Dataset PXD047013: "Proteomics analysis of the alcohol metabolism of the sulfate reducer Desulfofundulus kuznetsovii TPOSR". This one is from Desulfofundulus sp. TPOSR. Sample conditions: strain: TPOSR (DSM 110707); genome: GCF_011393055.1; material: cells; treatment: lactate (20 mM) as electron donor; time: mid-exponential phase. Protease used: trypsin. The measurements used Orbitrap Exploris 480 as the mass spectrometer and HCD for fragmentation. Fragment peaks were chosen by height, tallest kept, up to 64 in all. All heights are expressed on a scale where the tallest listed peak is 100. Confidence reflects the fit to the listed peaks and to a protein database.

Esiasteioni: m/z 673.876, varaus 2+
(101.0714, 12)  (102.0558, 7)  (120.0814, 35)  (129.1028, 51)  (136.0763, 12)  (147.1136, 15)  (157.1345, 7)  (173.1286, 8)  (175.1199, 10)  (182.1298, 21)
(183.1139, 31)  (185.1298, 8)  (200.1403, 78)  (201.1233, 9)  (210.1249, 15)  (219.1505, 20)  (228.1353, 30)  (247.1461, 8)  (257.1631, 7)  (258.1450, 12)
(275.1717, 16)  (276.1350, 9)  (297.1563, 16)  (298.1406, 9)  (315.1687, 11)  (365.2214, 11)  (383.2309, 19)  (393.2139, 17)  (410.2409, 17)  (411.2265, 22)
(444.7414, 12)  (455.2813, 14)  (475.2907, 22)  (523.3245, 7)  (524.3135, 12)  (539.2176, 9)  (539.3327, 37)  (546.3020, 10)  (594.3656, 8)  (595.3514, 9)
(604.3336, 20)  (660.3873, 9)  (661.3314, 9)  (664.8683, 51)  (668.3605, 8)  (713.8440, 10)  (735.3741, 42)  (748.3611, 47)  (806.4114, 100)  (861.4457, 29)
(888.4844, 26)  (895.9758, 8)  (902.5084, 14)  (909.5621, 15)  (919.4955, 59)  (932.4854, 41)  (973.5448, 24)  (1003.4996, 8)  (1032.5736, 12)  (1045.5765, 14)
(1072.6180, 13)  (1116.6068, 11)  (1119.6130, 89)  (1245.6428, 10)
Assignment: QVSLLAMESIQK
Estimated probability: 99%
PTMs: none | Molecular formula: C58H103N15O19S | Theoretical neutral mass: 1345.7275 Da | Intensity explained: 60% | Backbone bonds with an ion: 9 of 11 | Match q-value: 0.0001 | Protein: MOSC domain-containing protein (SAMN02745219_00097, A0A1M6ACL8) | Residues: 43-54 | Neutral mass: 1345.737 Da
Ions assigned:
- y1, 147.1136
- y2, 275.1717
- y4, 475.2907
- y5, 604.3336
- y6, 735.3741
- y7, 806.4114
- y8, 919.4955
- y9, 1032.5736
- y10, 1119.6130
- b2, 228.1353
- b3, 315.1687
- y1-H2O, 129.1028
- y2-H2O, 257.1631
- y2-NH3, 258.1450
- b2-H2O, 210.1249
- b3-H2O, 297.1563
- b3-NH3, 298.1406
- b4-H2O, 410.2409
- b4-NH3, 411.2265
- b5-H2O, 523.3245
- b5-NH3, 524.3135
- b6-H2O, 594.3656
- b6-NH3, 595.3514
- a1, 101.0714
- a2, 200.1403
- prec-H2O++, 664.8683
- internal-LA-CO, 157.1345
- internal-SL-CO, 173.1286
- internal-SL-H2O, 183.1139
- internal-LA, 185.1298
- internal-SL, 201.1233
- imm E, 102.0558